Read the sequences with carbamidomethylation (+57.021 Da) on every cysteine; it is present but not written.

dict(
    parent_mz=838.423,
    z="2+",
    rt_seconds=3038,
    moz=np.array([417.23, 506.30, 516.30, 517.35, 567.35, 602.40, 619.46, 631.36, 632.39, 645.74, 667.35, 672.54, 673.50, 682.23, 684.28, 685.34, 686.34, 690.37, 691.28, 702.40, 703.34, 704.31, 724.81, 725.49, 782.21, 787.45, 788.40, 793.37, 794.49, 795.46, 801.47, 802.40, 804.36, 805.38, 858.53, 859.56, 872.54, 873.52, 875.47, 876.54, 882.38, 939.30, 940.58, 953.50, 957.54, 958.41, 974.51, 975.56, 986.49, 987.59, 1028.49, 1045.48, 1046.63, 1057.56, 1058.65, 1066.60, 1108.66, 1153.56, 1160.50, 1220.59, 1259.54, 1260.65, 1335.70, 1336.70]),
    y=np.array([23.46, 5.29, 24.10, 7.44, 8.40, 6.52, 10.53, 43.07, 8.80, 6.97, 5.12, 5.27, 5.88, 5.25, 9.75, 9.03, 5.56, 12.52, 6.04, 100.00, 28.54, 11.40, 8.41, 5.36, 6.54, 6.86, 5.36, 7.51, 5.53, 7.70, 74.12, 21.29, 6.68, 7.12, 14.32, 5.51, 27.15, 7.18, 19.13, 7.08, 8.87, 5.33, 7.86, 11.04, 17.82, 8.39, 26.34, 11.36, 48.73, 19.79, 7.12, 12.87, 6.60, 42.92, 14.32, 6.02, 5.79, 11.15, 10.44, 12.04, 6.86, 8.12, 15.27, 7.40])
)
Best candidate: LNIDYANAVADVQNR [very strong]
Modified residues: none; Chemical formula: C71H114N22O25; Matched intensity: 79%; Precursor neutral mass: 1674.831 Da; Residues the ladder does not order: L1-N2, Q13-R15
Annotated peaks: y6 702.40, y7 801.47, y9 986.49, y5 631.36, y10 1057.56, y6 13C 703.34, y8 872.54, b9 974.51, y4 516.30, y3 417.23, y7 13C 802.40, y9 13C 987.59, b8 875.47, b9-17 957.54, y12 1335.70, y10 13C 1058.65, b10 1045.48, b6 690.37, y11 1220.59, b9 13C 975.56, b5 619.46, b11 1160.50, y6-18 684.28, y5 13C 632.39, y13(2+) 724.81, b9-17 13C 958.41, y4 13C 517.35, y12 13C 1336.70, y8 13C 873.52, b10-17 1028.49, b8 13C 876.54, b7-17 787.45, b12 1259.54, b7 804.36, b10 13C 1046.63, b5-17 602.40, b6 13C 691.28

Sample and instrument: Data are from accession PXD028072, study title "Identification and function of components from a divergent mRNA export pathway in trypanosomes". Organism of origin: Trypanosoma cruzi Dm28c. Experimental condition: strain: Dm28c; genotype: wild type. Proteolytic enzyme: trypsin. The spectra were recorded on LTQ Orbitrap XL ETD. Low-resolution MS/MS; allow 0.5 m/z on fragment masses.